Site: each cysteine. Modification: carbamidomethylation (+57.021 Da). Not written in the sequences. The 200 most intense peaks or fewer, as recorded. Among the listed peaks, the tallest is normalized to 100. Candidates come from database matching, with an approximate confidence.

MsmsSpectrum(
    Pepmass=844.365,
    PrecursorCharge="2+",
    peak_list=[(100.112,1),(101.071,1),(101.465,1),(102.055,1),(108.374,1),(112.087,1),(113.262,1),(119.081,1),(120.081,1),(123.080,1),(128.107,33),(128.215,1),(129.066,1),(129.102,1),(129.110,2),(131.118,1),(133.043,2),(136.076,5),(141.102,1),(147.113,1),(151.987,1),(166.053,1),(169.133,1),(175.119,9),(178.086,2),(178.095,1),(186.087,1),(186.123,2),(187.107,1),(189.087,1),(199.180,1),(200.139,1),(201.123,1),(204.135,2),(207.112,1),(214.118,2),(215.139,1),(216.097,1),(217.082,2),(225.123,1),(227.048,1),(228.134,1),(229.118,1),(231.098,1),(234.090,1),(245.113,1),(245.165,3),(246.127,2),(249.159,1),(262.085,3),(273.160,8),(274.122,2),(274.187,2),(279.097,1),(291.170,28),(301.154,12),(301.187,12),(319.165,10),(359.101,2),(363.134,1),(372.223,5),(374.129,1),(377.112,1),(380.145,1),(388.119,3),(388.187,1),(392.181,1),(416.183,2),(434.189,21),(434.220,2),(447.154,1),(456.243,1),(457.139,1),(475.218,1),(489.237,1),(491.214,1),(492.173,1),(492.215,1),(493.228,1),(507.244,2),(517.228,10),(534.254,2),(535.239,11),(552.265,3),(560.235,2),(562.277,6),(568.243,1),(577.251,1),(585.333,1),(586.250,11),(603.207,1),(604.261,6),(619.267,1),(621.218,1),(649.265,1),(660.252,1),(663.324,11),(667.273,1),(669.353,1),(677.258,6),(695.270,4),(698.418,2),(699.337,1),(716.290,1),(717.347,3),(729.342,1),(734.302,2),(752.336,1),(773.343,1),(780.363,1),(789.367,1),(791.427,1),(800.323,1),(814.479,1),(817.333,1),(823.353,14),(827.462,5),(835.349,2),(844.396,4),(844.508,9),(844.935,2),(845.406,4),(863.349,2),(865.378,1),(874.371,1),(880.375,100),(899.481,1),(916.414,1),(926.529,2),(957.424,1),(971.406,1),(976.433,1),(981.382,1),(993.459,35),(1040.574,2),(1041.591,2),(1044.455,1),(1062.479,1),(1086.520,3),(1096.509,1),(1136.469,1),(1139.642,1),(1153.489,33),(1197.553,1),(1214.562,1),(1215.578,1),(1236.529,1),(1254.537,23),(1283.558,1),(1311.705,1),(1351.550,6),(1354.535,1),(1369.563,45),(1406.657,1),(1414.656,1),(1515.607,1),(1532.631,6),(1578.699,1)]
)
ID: [+42.0106]-IYDTCIGCTQCVR
Match confidence: 0.70
Observed mass: 1686.715 Da
What each peak is:
imm Q	101.071
imm R-NH3	112.087
a1	128.107
imm C(cam)	133.043
imm Y	136.076
y1	175.119
int DT-CO	189.087
int DT	217.082
int TC-CO	234.090
int CI-CO	246.127
int TC	262.085
int CI	274.122
y2	274.187
int YD	279.097
a2	291.170
b2-H2O	301.154
b2	319.165
int DTC-H2O	359.101
int DTC	377.112
int YDT	380.145
b3-H2O	416.183
b3	434.189
y3	434.220
a4	507.244
b4-H2O	517.228
b4	535.239
y4	562.277
y9-H2O++	568.243
y9++	577.251
y5	663.324
a5	667.273
b5-H2O	677.258
b5	695.270
y6	823.353
y7-NH3	863.349
b7	865.378
y7	880.375
y8-NH3	976.433
y8	993.459
y9-NH3	1136.469
y9	1153.489
y10-H2O	1236.529
y11-H2O	1351.550
y11	1369.563
y12-NH3	1515.607
y12	1532.631

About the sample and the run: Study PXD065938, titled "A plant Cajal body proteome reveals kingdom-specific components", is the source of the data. Sample species: Nicotiana benthamiana. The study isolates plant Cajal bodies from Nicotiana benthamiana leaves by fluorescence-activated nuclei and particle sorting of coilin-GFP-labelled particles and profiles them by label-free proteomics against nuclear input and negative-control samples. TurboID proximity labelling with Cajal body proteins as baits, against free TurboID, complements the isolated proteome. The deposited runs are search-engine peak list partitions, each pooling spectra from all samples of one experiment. The sample: material: leaf nuclear fractions and isolated Cajal bodies; extract: fluorescence-activated sorted nuclei and particles, crosslink reversed; method: label-free, Orbitrap Exploris 480, top20 HCD; pooled peak list. Digestion protease: trypsin. These are deconvoluted peaks, so an ion of higher charge, the precursor included, can appear at its 1+ m/z.